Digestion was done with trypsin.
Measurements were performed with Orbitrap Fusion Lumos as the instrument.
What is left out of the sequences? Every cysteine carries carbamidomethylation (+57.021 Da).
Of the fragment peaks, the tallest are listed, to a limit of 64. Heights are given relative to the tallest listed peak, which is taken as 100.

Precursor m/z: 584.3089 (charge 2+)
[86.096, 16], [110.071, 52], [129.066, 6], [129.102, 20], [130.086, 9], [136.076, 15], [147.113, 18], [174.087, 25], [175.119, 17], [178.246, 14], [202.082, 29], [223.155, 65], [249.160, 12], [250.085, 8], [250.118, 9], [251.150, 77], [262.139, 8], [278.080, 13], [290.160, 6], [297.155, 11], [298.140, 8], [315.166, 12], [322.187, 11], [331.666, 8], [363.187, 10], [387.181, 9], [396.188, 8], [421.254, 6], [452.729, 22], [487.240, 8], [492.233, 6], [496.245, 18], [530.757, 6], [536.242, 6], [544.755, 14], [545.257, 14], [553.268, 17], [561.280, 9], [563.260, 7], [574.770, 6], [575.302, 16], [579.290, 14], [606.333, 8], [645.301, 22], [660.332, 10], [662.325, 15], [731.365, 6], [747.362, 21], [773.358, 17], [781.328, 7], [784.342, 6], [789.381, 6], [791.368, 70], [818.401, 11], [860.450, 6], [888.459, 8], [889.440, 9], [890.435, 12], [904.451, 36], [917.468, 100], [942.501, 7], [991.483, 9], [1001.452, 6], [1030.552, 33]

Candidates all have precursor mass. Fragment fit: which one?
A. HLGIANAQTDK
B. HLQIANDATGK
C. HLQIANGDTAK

The peptide is HLGIANAQTDK (A).

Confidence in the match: 0.99
Fragment matches: {"y9": 917.47, "b2": 251.15, "a2": 223.16, "Imm-H": 110.07, "y10": 1030.55, "y7": 747.36, "y1-H2O": 129.10, "y1": 147.11, "Imm-L/I": 86.10, "precursor-H2O++": 575.30, "y5-NH3": 545.26, "y3": 363.19, "y1-NH3": 130.09, "b9-H2O": 888.46, "b6": 606.33, "y2": 262.14, "y8": 860.45, "b4": 421.25, "b3-H2O": 290.16}